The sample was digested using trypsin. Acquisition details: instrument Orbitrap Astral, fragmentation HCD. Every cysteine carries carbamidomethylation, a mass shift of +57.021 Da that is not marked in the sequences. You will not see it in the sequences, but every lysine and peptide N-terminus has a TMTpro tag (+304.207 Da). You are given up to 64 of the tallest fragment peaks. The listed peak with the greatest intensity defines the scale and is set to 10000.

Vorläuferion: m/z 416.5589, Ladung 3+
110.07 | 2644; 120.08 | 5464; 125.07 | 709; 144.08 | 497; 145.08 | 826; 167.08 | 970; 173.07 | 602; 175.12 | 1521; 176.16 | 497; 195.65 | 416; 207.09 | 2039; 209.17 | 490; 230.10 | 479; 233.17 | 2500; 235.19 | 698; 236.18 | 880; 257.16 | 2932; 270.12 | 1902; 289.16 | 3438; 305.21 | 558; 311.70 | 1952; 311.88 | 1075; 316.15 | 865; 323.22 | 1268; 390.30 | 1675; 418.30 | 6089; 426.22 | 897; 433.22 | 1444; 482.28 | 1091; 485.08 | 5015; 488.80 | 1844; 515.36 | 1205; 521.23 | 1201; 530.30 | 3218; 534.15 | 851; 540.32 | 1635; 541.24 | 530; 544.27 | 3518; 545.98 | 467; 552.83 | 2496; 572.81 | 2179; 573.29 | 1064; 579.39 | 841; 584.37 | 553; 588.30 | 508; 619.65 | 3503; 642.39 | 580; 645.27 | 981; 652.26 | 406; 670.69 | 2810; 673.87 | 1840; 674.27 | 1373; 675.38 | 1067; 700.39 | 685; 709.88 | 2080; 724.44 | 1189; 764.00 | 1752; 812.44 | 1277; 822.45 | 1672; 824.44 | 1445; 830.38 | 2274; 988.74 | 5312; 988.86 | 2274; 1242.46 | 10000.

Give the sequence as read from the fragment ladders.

The precursor at m/z 416.5589, charge 3+, has a neutral mass of 1246.655 Da.

We read the y series from the C-terminus, starting from water plus a proton (19.018):
y1 175.12: +156.10 = R
y 289.16: +114.04 = tentatively N, or G + G
y 426.22: +137.06 = H
y 573.29: +147.07 = F
y 830.38: +257.09 = possibly C(+57.02) + P, or E + Q
Last y ion to whole peptide (MH+): 417.28 = L/I with the terminal +304.21

b ladder, starting at 1.007 for a proton, read from the N-terminus:
b1 418.30: +417.29 = L/I with the terminal +304.21
b2 515.36: +97.06 = P
b3 675.38: +160.02 = C(+57.02)
b4 822.45: +147.07 = F

Together the steps give LPCFH[114.04]R, with each open stretch written as its mass. L is written for L/I.

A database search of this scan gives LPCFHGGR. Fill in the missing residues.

GG accounts for the 114.04 gap (calc. 114.043).
Whole peptide: calculated 1246.657 Da, measured 1246.655.

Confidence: confident, 98%
Ion assignments: 110.07 = Imm-H, 120.08 = Imm-F, 175.12 = y1, 289.16 = y3, 305.21 = cleaved tag, 390.30 = a1, 418.30 = b1, 426.22 = y4, 515.36 = b2, 573.29 = y5, 675.38 = b3, 822.45 = b4, 830.38 = y7